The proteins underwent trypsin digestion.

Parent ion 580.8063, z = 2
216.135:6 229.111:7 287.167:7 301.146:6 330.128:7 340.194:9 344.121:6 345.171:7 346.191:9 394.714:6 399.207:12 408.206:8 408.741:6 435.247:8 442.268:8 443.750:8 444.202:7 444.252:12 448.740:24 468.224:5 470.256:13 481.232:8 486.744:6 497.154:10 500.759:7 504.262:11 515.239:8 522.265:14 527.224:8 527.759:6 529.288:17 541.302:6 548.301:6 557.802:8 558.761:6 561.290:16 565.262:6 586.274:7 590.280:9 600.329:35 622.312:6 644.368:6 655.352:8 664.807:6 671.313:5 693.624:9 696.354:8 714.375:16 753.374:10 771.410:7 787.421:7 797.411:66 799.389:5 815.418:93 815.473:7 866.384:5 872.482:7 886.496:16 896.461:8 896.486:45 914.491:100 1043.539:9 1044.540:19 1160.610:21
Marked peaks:
ion	m/z
y3 +VEV	346.19
y5 +GT	504.26
y6 +G	561.29
b2 +SK	216.14
b5 +IEA	529.29
b6 +A	600.33
b8 +GG	714.38
b9 +T	815.42
b9(2+)	408.21
b10 +V	914.49
b11 +E	1043.54
b11(2+)	522.27
b8-H2O	696.35
b9-H2O	797.41
b9-H2O(2+)	399.21
b10-H2O	896.49
b10-H2O(2+)	448.74
a9	787.42
a10	886.50
p	1160.61
Leading candidate: SKIEAAGGTVEV (99%)
Molecular formula: C49H85N13O19; Explained intensity: 62%; Bond coverage: 8 of 11; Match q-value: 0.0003; Measured neutral mass: 1159.598 Da; Termini: one end was not made by the enzyme